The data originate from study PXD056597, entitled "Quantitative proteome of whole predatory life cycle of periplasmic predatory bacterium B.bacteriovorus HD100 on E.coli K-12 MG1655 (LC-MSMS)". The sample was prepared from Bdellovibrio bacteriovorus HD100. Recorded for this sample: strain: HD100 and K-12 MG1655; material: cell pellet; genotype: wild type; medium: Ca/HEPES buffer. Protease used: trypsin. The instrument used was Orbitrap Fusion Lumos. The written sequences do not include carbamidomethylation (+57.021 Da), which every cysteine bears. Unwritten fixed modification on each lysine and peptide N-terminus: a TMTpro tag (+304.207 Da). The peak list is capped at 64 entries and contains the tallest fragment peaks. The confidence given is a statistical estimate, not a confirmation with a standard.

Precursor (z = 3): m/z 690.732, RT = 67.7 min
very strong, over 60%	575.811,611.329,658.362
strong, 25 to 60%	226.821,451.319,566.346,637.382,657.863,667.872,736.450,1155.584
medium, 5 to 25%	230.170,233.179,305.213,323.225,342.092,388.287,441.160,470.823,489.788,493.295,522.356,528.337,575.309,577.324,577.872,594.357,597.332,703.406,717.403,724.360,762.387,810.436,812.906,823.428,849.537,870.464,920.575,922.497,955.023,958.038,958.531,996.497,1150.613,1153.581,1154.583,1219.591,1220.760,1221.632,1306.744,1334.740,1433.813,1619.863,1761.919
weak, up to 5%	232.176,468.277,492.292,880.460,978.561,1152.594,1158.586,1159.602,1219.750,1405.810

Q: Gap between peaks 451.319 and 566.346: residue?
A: The spacing of 115.027 matches aspartate (D), whose residue mass is 115.027.

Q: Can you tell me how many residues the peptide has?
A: Its length is 14 residues.

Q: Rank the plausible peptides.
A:
1. RAIFGEGDALVADK (0.99)

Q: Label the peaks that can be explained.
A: y1 451.319, y2 566.346, y3 637.382, y4 736.450, y6 920.575, b3 2+ 323.225, b6 978.561, b6 2+ 489.788, b8 1150.613, b8 2+ 575.811, b9 2+ 611.329, b10 1334.740, b10 2+ 667.872, b11 1433.813, b11 2+ 717.403, b13 1619.863, b13 2+ 810.436, a10 1306.744, a11 1405.810, whole tag 305.213

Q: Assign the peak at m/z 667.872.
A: The signal at m/z 667.872 is annotated b10 2+: the first 10 residues (RAIFGEGDAL), charge 2+.

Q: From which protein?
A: Triosephosphate isomerase (tpiA, Q6MP18), residues 97 to 110.

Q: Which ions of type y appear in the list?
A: y1, y2, y3, y4 and y6.

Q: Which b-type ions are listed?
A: b3, b6, b8, b9, b10, b11 and b13.